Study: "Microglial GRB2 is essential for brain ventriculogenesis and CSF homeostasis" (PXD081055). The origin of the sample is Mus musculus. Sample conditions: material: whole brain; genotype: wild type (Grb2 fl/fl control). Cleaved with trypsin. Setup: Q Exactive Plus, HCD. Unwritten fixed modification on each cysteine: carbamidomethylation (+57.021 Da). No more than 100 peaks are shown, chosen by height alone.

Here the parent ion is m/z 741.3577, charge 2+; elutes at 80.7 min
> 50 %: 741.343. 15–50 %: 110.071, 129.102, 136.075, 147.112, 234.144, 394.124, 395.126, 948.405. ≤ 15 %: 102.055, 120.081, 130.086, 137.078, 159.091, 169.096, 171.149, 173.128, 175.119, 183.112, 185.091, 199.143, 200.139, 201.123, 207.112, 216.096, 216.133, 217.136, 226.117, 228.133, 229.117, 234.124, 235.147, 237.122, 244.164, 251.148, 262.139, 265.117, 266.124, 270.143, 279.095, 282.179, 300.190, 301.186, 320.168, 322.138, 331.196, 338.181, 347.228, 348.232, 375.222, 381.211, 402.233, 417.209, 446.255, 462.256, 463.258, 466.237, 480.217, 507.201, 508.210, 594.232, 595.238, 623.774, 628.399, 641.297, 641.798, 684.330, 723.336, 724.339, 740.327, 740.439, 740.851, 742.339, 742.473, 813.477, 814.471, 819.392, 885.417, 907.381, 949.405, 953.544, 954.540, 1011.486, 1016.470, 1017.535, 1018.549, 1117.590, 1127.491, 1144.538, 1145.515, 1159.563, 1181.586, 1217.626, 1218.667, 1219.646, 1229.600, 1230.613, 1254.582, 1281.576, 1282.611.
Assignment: TVHQMFYEALDK
Est. probability: 99%
Modified residues: none
Chemical formula: C67H100N16O20S
Precursor mass error: -0.8 ppm
Intensity explained: 28%
Bonds covered: 7 of 11
Source protein: Long-chain-fatty-acid--CoA ligase ACSBG1 (Acsbg1, Q99PU5)
Protein positions: 101-112
Taxon: Mus musculus
Observed mass: 1480.701 Da
Residues the ladder does not order: T1-V2, M5-E8
Annotation:
| m/z | ion |
|---|---|
| 102.055 | immonium E |
| 110.071 | immonium H |
| 120.081 | immonium F |
| 129.102 | y1-H2O |
| 130.086 | y1-NH3 |
| 136.075 | immonium Y |
| 137.078 | immonium Y iso1 |
| 147.112 | y1 |
| 173.128 | a2 |
| 183.112 | b2-H2O |
| 201.123 | b2 |
| 262.139 | y2 |
| 320.168 | b3-H2O |
| 338.181 | b3 |
| 375.222 | y3 |
| 446.255 | y4 |
| 466.237 | b4 |
| 641.297 | y10(2+) |
| 641.798 | y10(2+) iso1 |
| 1016.470 | y8 |
| 1127.491 | y9-NH3 |
| 1144.538 | y9 |
| 1281.576 | y10 |